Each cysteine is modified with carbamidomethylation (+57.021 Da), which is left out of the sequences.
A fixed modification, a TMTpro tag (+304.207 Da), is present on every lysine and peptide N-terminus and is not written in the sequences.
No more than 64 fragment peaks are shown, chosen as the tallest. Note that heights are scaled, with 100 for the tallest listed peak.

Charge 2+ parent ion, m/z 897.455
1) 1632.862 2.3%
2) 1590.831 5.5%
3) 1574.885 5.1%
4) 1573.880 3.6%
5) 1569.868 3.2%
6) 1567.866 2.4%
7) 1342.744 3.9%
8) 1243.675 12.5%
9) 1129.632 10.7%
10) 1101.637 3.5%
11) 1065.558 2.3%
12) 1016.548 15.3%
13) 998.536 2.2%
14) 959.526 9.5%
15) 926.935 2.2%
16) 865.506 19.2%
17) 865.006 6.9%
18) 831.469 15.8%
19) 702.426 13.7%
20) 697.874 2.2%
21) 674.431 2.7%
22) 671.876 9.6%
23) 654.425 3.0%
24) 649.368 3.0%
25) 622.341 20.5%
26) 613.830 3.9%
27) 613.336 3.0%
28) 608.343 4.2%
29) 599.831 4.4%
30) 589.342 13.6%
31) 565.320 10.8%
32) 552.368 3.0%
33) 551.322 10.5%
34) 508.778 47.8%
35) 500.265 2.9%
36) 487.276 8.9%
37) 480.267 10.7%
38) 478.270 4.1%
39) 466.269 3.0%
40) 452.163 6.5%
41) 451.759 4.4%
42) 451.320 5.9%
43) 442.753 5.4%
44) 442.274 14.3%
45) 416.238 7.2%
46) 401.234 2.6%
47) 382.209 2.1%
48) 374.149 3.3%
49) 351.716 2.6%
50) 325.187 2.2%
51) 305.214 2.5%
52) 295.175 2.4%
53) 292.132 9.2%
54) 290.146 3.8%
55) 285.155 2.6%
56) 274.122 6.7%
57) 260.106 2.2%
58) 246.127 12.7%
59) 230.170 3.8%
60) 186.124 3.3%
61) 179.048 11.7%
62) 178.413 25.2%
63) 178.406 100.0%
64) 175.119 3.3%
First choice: HFIEQGINVCLC
ID confidence: confident
Formula: C72[13C]7H125N19[15N]2O22S2
Calculated monoisotopic mass: 1792.8925 Da
Explained intensity: 47%
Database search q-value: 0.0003
Precursor neutral mass: 1792.895 Da
Peak identities: {"179.048": "y1", "260.106": "internal VC", "274.122": "y2-H2O", "285.155": "internal GIN", "292.132": "y2", "305.214": "whole tag", "374.149": "internal NVC", "442.274": "b1", "452.163": "y3", "500.265": "b6-NH3²⁺", "508.778": "b6²⁺", "565.320": "b7²⁺", "589.342": "b2", "613.336": "b8-H2O²⁺", "613.830": "b8-NH3²⁺", "622.341": "b8²⁺", "671.876": "b9²⁺", "674.431": "a3", "702.426": "b3", "831.469": "b4", "959.526": "b5", "998.536": "b6-H2O", "1016.548": "b6", "1101.637": "a7", "1129.632": "b7", "1243.675": "b8", "1342.744": "b9"}

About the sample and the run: The sample under study is from Homo sapiens. Experimental condition: strain: HCT116; material: cell lysate; extract: soluble fraction after 48-58 °C heat gradient; multiplexed treatments: water control, O-acetyl-ADP-ribose, ADP-ribose, nicotinamide, NAD, AMP (1 mM each). Proteins were proteolysed with trypsin. MS2 spectra: HCD, acquired on Orbitrap Fusion Lumos.